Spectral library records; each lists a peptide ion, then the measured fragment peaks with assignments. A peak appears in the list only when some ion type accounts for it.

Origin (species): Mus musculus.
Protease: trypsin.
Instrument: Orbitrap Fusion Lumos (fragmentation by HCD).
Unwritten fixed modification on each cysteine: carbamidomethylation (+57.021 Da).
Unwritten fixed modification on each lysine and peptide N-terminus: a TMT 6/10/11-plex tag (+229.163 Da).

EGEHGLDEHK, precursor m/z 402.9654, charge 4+
143.118,13.4% (int GL-CO)
171.113,5.4% (int GL)
195.088,5.5% (int HG)
229.118,3.0% (int LD)
230.170,52.7% (cleaved tag)
239.114,2.6% (int EH-CO)
245.077,2.8% (int DE)
249.098,13.2% (int EH-H2O)
257.171,43.2% (y2²⁺)
267.109,10.3% (int EH)
286.140,6.2% (int GLD)
312.687,17.1% (y3-H2O²⁺)
321.692,3.1% (y3²⁺)
324.130,2.9% (int GEH)
331.218,7.4% (a1)
332.666,5.9% (b4-H2O²⁺)
341.672,35.5% (b4²⁺)
359.213,20.0% (b1)
359.249,2.5% (y1-NH3)
361.177,4.6% (b5-H2O²⁺)
370.183,37.2% (b5²⁺)
376.276,100.0% (y1)
379.206,5.9% (y4²⁺)
388.240,5.9% (a2)
416.235,30.0% (b2)
423.199,7.5% (int HGLD)
426.724,2.9% (b6²⁺)
455.253,3.6% (y6-H2O²⁺)
464.259,8.5% (y6²⁺)
475.234,5.0% (b7-H2O²⁺)
484.238,22.3% (b7²⁺)
513.335,20.5% (y2)
517.282,43.2% (a3)
532.788,2.5% (y7²⁺)
545.277,86.1% (b3)
642.376,3.6% (y3)
654.340,3.0% (a4)
682.334,3.7% (b4)
739.357,6.4% (b5)
757.403,6.1% (y4)
Probability correct: 0.99